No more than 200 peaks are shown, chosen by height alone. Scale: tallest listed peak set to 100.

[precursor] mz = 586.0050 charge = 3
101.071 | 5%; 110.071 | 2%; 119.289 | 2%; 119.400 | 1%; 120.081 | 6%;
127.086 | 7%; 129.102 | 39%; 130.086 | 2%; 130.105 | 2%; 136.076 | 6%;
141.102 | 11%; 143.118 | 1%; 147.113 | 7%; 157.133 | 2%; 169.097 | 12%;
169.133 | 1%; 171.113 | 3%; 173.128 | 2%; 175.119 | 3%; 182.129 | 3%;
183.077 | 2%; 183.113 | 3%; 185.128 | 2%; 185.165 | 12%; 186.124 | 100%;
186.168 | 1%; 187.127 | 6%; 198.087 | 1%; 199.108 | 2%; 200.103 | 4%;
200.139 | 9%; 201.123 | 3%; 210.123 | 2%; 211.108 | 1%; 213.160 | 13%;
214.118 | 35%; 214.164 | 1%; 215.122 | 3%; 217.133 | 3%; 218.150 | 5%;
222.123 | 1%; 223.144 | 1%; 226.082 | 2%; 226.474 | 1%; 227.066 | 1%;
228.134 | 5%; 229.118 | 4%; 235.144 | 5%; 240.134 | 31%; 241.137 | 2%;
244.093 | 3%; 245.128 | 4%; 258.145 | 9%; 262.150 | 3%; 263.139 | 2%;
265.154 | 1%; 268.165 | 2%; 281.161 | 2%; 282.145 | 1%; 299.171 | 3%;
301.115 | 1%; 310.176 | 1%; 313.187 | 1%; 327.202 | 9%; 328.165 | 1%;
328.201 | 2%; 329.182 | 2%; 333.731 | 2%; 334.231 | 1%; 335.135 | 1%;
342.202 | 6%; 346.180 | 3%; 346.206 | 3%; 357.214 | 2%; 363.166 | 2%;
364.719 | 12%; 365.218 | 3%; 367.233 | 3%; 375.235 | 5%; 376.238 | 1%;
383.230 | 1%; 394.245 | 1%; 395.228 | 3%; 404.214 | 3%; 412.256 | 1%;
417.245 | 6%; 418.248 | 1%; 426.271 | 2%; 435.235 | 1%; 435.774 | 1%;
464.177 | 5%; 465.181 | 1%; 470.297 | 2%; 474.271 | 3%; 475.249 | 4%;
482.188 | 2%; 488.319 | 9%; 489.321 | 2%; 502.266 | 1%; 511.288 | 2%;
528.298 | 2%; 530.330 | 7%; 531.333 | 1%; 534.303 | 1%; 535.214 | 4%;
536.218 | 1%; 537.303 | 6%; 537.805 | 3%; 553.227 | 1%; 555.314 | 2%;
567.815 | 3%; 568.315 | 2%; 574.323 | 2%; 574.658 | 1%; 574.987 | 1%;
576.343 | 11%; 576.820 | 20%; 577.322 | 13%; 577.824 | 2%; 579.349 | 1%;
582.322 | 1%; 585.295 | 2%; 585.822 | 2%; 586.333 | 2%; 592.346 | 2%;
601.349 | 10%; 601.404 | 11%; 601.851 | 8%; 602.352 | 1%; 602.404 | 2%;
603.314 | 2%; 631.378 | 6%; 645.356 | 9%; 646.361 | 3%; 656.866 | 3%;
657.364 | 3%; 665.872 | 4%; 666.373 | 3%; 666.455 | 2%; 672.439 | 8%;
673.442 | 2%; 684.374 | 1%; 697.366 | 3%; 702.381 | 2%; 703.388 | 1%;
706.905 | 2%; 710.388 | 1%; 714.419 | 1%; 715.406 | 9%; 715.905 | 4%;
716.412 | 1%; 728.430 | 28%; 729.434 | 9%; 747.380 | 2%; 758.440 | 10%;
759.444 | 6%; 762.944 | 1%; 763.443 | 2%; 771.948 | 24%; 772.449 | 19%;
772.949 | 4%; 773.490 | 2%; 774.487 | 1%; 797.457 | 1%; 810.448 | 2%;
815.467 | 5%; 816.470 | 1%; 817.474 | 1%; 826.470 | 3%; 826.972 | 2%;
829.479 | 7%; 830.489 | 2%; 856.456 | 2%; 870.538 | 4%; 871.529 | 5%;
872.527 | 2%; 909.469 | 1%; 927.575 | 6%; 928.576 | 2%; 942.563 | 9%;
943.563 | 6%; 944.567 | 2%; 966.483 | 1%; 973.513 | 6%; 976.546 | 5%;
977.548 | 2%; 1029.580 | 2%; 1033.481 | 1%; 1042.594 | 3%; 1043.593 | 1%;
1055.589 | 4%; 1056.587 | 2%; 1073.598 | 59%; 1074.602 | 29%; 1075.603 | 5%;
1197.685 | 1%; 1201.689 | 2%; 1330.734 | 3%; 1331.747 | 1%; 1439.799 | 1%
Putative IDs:
- NVLVEKPFTPTLAQAK (confidence 99%)
Modified residues: none | Elemental formula: C81H134N20O23 | Theoretical neutral mass: 1754.9931 Da
Fragment matches: 101.071 imm(Q), 120.081 imm(F), 129.102 y1-18, 130.086 y1-17, 130.105 y1-18+i, 147.113 y1, 157.133 int(LA-28), 171.113 int(TP-28), 185.128 int(LA), 185.165 int(VL-28), 186.124 a2, 186.168 int(VL-28)+i, 187.127 a2+i, 199.108 int(TP), 200.103 int(AQ), 200.139 y2-18, 201.123 y2-17, 211.108 int(VE-18), 213.160 int(VL), 214.118 b2, 214.164 int(VL)+i, 215.122 b2+i, 217.133 int(PF-28), 218.150 y2, 229.118 int(VE), 240.134 int(EK-18), 241.137 int(EK-18)+i, 245.128 int(PF), 258.145 int(EK), 310.176 b3-17, 313.187 int(LAQ), 327.202 b3, 329.182 y3-17, 342.202 int(LVE), 346.206 y3, 357.214 int(VEK), 364.719 y7^2, 365.218 y7^2+i, 383.230 int(PTLA), 417.245 y4, 418.248 y4+i, 426.271 b4, 470.297 int(LVEK), 474.271 int(KPFT), 502.266 int(EKPF), 511.288 int(PTLAQ), 528.298 y10-18^2, 530.330 y5, 531.333 y5+i, 537.303 y10^2, 537.805 y10^2+i, 555.314 b5, 582.322 int(PTLAQA), 592.346 y11-18^2, 601.349 y11^2, 601.851 y11^2+i, 602.352 y11^2+2i, 631.378 y6, 656.866 y12-18^2, 657.364 int(PFTPTL), 665.872 y12^2, 666.373 y12^2+i, 715.406 y13^2, 715.905 y13^2+i, 716.412 y13^2+2i, 728.430 y7, 729.434 y7+i, 762.944 y14-18^2, 763.443 y14-18^2+i, 771.948 y14^2, 772.449 y14^2+i, 772.949 y14^2+2i, 829.479 y8, 830.489 y8+i, 976.546 y9, 977.548 y9+i, 1055.589 y10-18, 1056.587 y10-18+i, 1073.598 y10, 1074.602 y10+i, 1075.603 y10+2i, 1201.689 y11, 1330.734 y12, 1331.747 y12+i
Probably co-isolated: QDGPTALILSR/2 at m/z 585.83, with 175.119 y1, 244.093 b2, 262.150 y2, 301.115 b3, 375.235 y3, 488.319 y4, 601.404 y5, 672.439 y6, 773.490 y7, 870.538 y8, 1042.594 y10

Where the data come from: Digestion was done with trypsin. Setup: Orbitrap Exploris 480, HCD.